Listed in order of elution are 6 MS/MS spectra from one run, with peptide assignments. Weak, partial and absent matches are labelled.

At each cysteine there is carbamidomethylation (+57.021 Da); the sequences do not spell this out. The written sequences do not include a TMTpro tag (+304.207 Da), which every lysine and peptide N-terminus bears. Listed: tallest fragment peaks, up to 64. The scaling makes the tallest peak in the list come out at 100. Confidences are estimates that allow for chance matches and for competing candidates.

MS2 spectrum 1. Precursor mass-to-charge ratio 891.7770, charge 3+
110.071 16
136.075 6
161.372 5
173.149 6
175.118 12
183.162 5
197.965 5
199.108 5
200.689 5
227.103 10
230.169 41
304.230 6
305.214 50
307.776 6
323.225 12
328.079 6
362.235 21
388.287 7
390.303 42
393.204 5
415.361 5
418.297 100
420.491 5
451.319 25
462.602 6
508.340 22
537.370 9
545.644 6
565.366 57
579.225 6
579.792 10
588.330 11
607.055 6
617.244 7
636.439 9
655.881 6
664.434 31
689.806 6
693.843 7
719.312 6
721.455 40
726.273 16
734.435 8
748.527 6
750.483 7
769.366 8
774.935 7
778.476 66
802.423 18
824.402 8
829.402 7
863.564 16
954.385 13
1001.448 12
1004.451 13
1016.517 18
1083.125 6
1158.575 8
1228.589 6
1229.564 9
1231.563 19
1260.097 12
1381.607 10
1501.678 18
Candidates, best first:
1) GPEVDVDVGDIDIECPEGK with a sodium ion in place of a proton (+21.982 Da); the site is not settled	90%
Protein: AHNAK nucleoprotein (Ahnak, E9Q616)
Organism: Mus musculus
Matched peaks:
305.214 tag ion
362.235 b1
451.319 y1
508.340 y2
579.792 y7^2
588.330 b3
693.843 y9^2
734.435 y4
802.423 b5
829.402 y12^2
1016.517 b7
1158.575 y7

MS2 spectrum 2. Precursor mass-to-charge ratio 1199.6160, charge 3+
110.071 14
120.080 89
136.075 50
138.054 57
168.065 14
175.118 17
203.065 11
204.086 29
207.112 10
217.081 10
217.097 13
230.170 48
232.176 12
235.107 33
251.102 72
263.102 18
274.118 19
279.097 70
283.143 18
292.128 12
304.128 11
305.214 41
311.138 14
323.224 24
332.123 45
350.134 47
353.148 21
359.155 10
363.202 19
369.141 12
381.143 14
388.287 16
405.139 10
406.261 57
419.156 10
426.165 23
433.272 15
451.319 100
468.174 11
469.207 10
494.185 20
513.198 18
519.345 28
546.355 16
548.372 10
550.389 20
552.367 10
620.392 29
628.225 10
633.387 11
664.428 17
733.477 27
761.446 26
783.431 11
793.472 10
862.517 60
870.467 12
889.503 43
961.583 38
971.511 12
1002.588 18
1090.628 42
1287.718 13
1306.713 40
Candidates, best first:
1) QLSQQLN[+0.9840]GLVSESTSYINGEGLTSSNMK picked at isotope +2	90%
PTMs: deamidation on N7
Monoisotopic mass: 3593.8380 Da
Cleavages seen: 11 of 27
Protein: Golgin subfamily A member 2 (Golga2, Q921M4)
Organism: Mus musculus
Matched peaks:
136.075 Imm-Y
305.214 tag ion
433.272 b1
451.319 y1
546.355 b2
633.387 b3
761.446 b4
783.431 y4
870.467 y5
889.503 b5
971.511 y6
1002.588 b6
1287.718 b9

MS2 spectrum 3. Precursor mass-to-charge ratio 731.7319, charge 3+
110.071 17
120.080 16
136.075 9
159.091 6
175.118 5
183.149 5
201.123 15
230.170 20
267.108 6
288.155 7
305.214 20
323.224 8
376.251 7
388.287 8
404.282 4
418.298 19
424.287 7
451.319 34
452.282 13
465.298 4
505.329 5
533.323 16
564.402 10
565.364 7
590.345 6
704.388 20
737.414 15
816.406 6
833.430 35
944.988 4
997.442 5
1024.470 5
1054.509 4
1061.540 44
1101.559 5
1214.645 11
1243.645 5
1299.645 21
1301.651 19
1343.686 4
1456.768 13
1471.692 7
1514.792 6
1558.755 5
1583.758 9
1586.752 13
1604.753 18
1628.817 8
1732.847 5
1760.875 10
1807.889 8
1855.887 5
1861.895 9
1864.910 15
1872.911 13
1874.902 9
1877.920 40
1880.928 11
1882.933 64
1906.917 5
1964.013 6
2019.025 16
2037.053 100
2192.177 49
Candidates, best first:
1) FLGDIEIWNQAEK with a sodium ion in place of a proton (+21.982 Da) (unlocalised)	75%
2) something else	25%
Matched peaks:
120.080 Imm-F
159.091 Imm-W
305.214 tag ion
424.287 a1
451.319 y1
452.282 b1
565.364 b2
737.414 b4
1101.559 y6
1214.645 y7
1343.686 y8
1456.768 y9
1628.817 y11

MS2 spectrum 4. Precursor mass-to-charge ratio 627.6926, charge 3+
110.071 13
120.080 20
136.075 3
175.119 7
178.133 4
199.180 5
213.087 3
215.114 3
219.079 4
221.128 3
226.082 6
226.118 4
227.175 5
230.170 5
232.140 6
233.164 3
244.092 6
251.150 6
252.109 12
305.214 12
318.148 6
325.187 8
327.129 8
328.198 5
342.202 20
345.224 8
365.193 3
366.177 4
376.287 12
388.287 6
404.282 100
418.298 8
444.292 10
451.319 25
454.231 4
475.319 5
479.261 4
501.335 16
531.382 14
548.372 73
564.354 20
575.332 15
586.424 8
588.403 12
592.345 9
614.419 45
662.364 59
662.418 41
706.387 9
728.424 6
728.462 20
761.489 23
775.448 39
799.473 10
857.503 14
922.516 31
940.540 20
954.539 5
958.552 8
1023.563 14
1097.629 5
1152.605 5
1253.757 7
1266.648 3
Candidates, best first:
1) VPINETFISMVIGR picked at isotope +1	99%
PTMs: only the fixed ones
Monoisotopic mass: 1879.0562 Da
Cleavages seen: 13 of 13
Protein: WASH complex subunit 5 (Washc5, Q8C2E7)
Organism: Mus musculus
Matched peaks:
120.080 Imm-F
175.119 y1
215.114 y2-17
219.079 int(SM)
226.082 int(NE-18)
232.140 y2
244.092 int(NE)
305.214 tag ion
318.148 int(SMV)
325.187 int(PIN)
328.198 y3-17
345.224 y3
376.287 a1
404.282 b1
444.292 y4
454.231 int(PINE)
501.335 b2
575.332 y5
586.424 a3
614.419 b3
662.364 y6
728.462 b4
775.448 y7
857.503 b5
922.516 y8
940.540 b6-18
958.552 b6
1023.563 y9
1152.605 y10
1266.648 y11

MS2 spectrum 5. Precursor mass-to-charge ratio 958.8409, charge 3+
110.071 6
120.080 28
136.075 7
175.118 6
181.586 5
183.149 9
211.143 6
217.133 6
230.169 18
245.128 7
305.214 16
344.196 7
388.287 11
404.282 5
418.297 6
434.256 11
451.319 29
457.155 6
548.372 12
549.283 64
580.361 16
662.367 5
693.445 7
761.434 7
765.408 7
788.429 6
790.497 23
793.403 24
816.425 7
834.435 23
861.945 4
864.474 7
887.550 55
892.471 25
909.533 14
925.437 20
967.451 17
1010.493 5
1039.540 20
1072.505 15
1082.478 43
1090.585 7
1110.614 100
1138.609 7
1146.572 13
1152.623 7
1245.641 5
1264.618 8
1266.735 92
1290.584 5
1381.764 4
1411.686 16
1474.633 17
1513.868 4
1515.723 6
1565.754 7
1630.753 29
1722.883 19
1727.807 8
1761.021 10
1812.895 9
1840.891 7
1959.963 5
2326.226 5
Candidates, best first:
1) EDPFVFIPEDDPLFPPIEK plus a sodium ion in place of a proton (+21.982 Da), site not determined	90%
Protein: RNA cytosine C(5)-methyltransferase NSUN2 (Nsun2, Q1HFZ0)
Organism: Mus musculus
Matched peaks:
120.080 Imm-F
305.214 tag ion
344.196 int(PFV)
434.256 b1
451.319 y1
549.283 b2
580.361 y2
693.445 y3
765.408 a4
790.497 y4
793.403 b4
861.945 y12^2
864.474 a5
887.550 y5
892.471 b5
1039.540 b6
1152.623 b7
1515.723 b10
1630.753 b11
1722.883 y12
1727.807 b12
1812.895 a13
1840.891 b13
2326.226 y17

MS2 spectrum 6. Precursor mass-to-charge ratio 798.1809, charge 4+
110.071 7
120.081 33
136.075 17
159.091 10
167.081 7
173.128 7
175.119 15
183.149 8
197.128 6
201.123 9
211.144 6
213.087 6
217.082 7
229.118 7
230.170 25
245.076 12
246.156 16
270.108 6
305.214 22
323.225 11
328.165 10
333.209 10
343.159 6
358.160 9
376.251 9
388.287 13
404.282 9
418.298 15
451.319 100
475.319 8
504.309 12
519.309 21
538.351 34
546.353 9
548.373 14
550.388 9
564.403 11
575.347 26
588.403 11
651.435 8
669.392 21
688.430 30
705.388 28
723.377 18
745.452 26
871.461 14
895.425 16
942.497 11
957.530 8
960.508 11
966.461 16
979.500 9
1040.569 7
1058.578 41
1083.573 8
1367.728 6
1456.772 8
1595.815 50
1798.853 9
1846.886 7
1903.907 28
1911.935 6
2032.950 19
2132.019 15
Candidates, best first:
1) AQALGPDTPFTAIAGSEIFSLEMSK	90%
PTMs: only the fixed ones
Monoisotopic mass: 3188.6924 Da
Cleavages seen: 10 of 24
Protein: RuvB-like 2 (Ruvbl2, Q9WTM5)
Organism: Mus musculus
Matched peaks:
120.081 Imm-F
270.108 int(GPD)
305.214 tag ion
376.251 b1
451.319 y1
504.309 b2
538.351 y2
575.347 b3
669.392 y3
688.430 b4
745.452 b5
957.530 b7
1040.569 b8-18
1058.578 b8
1456.772 b12-18

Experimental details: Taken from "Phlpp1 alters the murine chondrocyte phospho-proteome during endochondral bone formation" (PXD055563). organism=Mus musculus. Proteins were digested with trypsin. Instrument | Orbitrap Fusion Lumos.